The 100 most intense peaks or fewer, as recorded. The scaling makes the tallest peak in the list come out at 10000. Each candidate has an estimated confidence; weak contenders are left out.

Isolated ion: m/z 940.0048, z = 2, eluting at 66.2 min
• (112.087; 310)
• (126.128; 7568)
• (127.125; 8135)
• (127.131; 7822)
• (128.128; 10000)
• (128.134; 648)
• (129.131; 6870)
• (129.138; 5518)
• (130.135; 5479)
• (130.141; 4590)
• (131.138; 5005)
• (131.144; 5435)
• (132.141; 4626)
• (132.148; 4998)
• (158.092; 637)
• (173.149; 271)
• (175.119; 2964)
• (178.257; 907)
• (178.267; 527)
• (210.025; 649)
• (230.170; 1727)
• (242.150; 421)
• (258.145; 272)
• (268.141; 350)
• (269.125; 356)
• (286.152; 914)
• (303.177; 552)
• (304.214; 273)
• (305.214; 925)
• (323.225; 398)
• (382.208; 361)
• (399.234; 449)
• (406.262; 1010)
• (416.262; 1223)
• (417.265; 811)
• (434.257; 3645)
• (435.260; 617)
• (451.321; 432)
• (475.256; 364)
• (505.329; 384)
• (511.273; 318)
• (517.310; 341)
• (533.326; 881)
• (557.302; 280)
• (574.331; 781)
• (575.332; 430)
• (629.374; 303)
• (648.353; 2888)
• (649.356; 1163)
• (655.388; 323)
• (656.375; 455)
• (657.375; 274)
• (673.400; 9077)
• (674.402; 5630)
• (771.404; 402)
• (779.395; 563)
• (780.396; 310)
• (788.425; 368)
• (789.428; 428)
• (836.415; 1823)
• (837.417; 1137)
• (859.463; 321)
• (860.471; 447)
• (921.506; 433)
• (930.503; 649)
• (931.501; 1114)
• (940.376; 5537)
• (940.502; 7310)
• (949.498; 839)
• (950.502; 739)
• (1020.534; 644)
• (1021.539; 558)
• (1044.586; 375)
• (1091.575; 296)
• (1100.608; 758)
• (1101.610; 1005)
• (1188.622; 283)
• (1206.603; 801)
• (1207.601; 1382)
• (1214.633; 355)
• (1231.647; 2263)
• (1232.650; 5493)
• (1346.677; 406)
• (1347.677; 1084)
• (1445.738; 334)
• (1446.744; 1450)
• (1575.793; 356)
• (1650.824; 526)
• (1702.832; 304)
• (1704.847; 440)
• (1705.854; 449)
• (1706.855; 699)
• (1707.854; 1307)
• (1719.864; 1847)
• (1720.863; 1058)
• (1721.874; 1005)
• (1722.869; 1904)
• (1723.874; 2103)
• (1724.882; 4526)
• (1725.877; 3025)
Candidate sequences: {"(+304.21)-EVDMGLAADVGTLQR": "very strong"}
Modified residues: a TMTpro tag on the N-terminus
Monoisotopic mass: 1877.9842 Da
Explained intensity: 71%
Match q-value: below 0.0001
Protein's organism: Mus musculus
Observed mass: 1877.995 Da
Stretches of unproven order: none
Matched peaks:
175.119  y1
303.177  y2
416.262  y3
517.310  y4
574.331  y5
673.400  y6
788.425  y7
859.463  y8
930.503  y9
1100.608  y11
1231.647  y12
1346.677  y13
1445.738  y14
434.257  b1
533.326  b2
648.353  b3
779.395  b4
836.415  b5
949.498  b6
1020.534  b7
1091.575  b8
1206.603  b9
158.092  y1-NH3
286.152  y2-NH3
399.234  y3-NH3
557.302  y5-NH3
655.388  y6-H2O
656.375  y6-NH3
771.404  y7-NH3
406.262  a1
505.329  a2
921.506  a6
242.150  int. LQ
258.145  int. VGT
112.087  immonium R-NH3
305.214  tag ion
126.128  reporter ion
127.125  reporter ion
127.131  reporter ion
128.128  reporter ion
128.134  reporter ion
129.131  reporter ion
129.138  reporter ion
130.135  reporter ion
130.141  reporter ion
131.138  reporter ion
131.144  reporter ion
132.141  reporter ion
132.148  reporter ion
435.260  b1 iso1
575.332  y5 iso1
649.356  b3 iso1
657.375  y6-NH3 iso1
674.402  y6 iso1
780.396  b4 iso1
837.417  b5 iso1
950.502  b6 iso1
1021.539  b7 iso1
1101.610  y11 iso1

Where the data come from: Sample organism: Mus musculus. Sample details: material: heart. Proteolysis: trypsin. Acquisition: HCD on Orbitrap Fusion Lumos.